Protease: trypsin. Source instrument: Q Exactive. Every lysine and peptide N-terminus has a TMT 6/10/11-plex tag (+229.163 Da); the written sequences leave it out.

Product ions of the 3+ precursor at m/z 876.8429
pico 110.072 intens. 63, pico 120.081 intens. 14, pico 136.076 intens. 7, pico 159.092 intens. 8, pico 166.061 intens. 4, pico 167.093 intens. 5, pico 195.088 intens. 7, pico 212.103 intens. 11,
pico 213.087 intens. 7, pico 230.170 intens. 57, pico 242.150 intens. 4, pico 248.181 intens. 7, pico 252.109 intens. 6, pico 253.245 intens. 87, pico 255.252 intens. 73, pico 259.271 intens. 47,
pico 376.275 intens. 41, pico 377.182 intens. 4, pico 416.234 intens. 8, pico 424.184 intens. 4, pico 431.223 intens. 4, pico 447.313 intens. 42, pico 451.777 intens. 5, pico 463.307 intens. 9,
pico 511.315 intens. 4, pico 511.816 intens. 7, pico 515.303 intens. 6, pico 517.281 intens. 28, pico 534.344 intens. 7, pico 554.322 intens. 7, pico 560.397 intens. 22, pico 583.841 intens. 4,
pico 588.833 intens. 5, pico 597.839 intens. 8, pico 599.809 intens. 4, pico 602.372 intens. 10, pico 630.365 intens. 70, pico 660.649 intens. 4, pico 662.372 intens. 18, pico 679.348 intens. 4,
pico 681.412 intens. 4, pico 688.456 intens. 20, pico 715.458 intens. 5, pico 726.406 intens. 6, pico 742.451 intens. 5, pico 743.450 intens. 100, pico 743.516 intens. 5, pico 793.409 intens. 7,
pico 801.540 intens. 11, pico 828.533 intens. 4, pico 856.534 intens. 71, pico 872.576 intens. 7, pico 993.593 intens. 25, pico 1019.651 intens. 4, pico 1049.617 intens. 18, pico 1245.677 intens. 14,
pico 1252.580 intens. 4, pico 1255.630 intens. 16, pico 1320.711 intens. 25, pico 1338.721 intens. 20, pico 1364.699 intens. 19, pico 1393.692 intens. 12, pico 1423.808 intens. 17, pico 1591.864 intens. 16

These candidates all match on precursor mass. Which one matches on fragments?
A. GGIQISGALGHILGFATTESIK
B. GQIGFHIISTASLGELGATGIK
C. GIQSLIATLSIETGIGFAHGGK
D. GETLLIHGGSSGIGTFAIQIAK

Best fit: D
b and y ions matched to peaks: 1 for A, 1 for B, 1 for C and 17 for D.

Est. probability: 99%
Peak identities: 376.28 [y1]; 447.31 [y2]; 560.40 [y3]; 688.46 [y4]; 801.54 [y5]; 872.58 [y6]; 1019.65 [y7]; 416.23 [b2]; 517.28 [b3]; 630.37 [b4]; 743.45 [b5]; 856.53 [b6]; 993.59 [b7]; 554.32 [b9²⁺]; 597.84 [b10²⁺]; 1338.72 [b12]; 726.41 [b13²⁺]; 588.83 [b10-H2O²⁺]; 1320.71 [b12-H2O]; 1591.86 [b15-H2O]; 602.37 [a4]; 715.46 [a5]; 828.53 [a6]; 167.09 [internal HG-CO]; 195.09 [internal HG]; 242.15 [internal IQ]; 252.11 [internal HGG]; 377.18 [internal GTFA]; 110.07 [immonium H]; 120.08 [immonium F]; 230.17 [cleaved tag]